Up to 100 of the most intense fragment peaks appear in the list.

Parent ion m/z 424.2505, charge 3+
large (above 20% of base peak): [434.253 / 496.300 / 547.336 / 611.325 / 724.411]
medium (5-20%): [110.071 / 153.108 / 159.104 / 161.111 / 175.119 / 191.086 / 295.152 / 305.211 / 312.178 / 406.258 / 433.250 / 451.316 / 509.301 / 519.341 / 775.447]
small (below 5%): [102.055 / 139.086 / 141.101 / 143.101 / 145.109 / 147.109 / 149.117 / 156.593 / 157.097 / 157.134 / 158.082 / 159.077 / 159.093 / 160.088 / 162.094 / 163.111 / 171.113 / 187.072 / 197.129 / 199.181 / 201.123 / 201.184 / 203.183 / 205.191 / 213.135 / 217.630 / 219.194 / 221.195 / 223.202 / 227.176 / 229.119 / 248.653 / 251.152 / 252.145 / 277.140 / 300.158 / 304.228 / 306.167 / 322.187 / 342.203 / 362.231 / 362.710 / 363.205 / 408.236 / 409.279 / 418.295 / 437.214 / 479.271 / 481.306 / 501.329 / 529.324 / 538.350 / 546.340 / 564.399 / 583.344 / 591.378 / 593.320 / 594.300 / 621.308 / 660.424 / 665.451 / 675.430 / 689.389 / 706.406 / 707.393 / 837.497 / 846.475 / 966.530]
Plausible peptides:
* (+304.21)-EILDALHR, 0.99
Cleavages seen: 7 of 7
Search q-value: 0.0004
Matched peaks: 102.06 E immonium, 110.07 H immonium, 156.59 y2^2+, 159.08 int. DA-28, 175.12 y1, 187.07 int. DA, 199.18 int. IL-28, 201.12 int. LD-28, 213.14 y3^2+, 227.18 int. IL, 229.12 int. LD, 248.65 y4^2+, 251.15 int. LH, 295.15 y2-17, 300.16 int. LDA, 305.21 whole tag, 306.17 y5^2+, 312.18 y2, 322.19 int. ALH, 342.20 int. ILD, 362.71 y6^2+, 406.26 a1, 408.24 y3-17, 434.25 b1, 437.21 int. DALH, 479.27 y4-17, 496.30 y4, 519.34 a2, 529.32 b2-18, 547.34 b2, 593.32 y5-18, 594.30 y5-17, 611.33 y5, 660.42 b3, 706.41 y6-18, 724.41 y6, 775.45 b4, 837.50 y7

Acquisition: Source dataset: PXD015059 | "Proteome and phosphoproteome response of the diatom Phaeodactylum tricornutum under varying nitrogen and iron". The sample originates from Phaeodactylum tricornutum. Experimental condition: material: cells. Proteolysis was carried out with trypsin. Data were collected on LTQ Orbitrap Velos.